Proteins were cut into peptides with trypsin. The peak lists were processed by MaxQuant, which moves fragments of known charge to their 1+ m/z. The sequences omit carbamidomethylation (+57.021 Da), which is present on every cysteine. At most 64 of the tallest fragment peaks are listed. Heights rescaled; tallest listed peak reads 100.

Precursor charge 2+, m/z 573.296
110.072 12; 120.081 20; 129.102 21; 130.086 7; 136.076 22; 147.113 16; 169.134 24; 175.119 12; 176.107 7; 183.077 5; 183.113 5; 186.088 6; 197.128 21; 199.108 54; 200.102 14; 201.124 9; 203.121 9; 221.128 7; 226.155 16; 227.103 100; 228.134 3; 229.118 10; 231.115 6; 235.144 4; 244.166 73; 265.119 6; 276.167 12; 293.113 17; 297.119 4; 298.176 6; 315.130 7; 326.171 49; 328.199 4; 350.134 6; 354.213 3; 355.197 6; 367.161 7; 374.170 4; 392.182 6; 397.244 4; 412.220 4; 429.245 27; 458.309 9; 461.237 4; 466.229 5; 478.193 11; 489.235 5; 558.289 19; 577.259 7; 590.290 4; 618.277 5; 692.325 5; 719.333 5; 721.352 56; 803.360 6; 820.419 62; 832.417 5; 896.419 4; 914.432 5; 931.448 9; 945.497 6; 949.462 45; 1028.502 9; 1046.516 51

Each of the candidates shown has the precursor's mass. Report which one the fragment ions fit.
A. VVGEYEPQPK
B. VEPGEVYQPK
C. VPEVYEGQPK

The answer is C. b and y ions matched in the spectrum: 3 for A, 6 for B and 10 for C.

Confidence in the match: almost certain
Peak assignments: 129.10 y1-H2O; 130.09 y1-NH3; 136.08 imm. Y; 147.11 y1; 169.13 a2; 186.09 int(GQ); 197.13 b2; 199.11 int(PE-CO); 201.12 int(EV-CO); 226.16 y2-H2O; 227.10 int(PE); 229.12 int(EV); 244.17 y2; 265.12 int(YE-CO); 293.11 int(YE); 297.12 int(EGQ-H2O); 298.18 a3; 315.13 int(EGQ); 326.17 b3; 350.13 int(YEG); 354.21 y3-H2O; 355.20 y3-NH3; 374.17 int(EVY-H2O); 392.18 int(EVY); 412.22 y4-NH3; 429.25 y4; 466.23 y8-H2O^2; 478.19 int(YEGQ); 489.24 int(PEVY); 558.29 y5; 618.28 int(PEVYE); 721.35 y6; 820.42 y7; 931.45 y8-H2O; 949.46 y8; 1028.50 y9-H2O; 1046.52 y9